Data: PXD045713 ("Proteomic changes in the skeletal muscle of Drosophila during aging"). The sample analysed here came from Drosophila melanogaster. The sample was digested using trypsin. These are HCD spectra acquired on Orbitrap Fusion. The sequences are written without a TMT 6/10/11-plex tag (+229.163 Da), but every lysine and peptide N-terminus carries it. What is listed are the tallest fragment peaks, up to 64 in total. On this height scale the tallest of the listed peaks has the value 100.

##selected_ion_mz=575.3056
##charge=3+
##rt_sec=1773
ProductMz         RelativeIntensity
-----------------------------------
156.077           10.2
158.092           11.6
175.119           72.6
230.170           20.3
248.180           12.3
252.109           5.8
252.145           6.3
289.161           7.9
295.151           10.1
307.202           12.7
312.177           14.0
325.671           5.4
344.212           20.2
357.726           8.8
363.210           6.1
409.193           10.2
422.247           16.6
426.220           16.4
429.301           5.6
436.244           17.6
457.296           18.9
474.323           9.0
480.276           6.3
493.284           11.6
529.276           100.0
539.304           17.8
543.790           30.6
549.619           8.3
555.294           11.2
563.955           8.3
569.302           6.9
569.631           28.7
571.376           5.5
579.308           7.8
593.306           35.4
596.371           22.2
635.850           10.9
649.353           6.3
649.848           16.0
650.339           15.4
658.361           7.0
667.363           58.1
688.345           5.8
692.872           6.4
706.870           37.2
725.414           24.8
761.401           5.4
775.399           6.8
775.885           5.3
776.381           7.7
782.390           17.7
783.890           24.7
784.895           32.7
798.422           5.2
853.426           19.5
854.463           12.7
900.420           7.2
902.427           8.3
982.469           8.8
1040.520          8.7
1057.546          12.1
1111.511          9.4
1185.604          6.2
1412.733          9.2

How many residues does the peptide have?
12 residues long.

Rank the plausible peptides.
NLREEADQLNHR [0.99]

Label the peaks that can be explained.
y1-NH3 = 158.092; y1 = 175.119; whole tag = 230.170; internal NH = 252.109; y2-NH3 = 295.151; b3^2 = 307.202; y2 = 312.177; y5-NH3^2 = 325.671; b1 = 344.212; b4-NH3^2 = 363.210; y3-NH3 = 409.193; y3 = 426.220; a2 = 429.301; b5^2 = 436.244; b2 = 457.296; b7^2 = 529.276; y4 = 539.304; precursor-H2O^3 = 569.302; precursor-NH3^3 = 569.631; b8^2 = 593.306; b3-NH3 = 596.371; b9^2 = 649.848; y5-NH3 = 650.339; y5 = 667.363; b10^2 = 706.870; b4-NH3 = 725.414; b11^2 = 775.399; y6 = 782.390; y7 = 853.426; b5-NH3 = 854.463; y8 = 982.469; b7-NH3 = 1040.520; b7 = 1057.546; y9 = 1111.511; b8 = 1185.604; b10 = 1412.733

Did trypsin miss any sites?
Total missed: 1 (after R3).